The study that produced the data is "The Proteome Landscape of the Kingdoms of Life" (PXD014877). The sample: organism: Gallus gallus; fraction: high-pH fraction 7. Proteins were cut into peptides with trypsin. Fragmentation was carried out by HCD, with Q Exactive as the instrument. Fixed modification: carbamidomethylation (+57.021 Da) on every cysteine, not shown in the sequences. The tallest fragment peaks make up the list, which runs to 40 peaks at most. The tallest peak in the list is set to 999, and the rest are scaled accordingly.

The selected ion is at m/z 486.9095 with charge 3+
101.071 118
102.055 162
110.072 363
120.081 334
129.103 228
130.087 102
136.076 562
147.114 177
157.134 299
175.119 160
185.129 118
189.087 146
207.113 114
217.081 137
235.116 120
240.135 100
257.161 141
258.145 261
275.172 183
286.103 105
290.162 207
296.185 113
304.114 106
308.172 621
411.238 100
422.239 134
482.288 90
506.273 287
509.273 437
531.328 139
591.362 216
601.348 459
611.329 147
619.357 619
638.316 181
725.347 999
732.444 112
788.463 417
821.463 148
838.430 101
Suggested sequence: YSNWSPIEAVHR
Certainty: favoured, 80%
Next best: other (outside chance, 20%)
Identified fragments: 175.119 [y1] | 411.238 [y3] | 482.288 [y4] | 611.329 [y5] | 821.463 [y7] | 102.055 [immonium E] | 110.072 [immonium H] | 136.076 [immonium Y]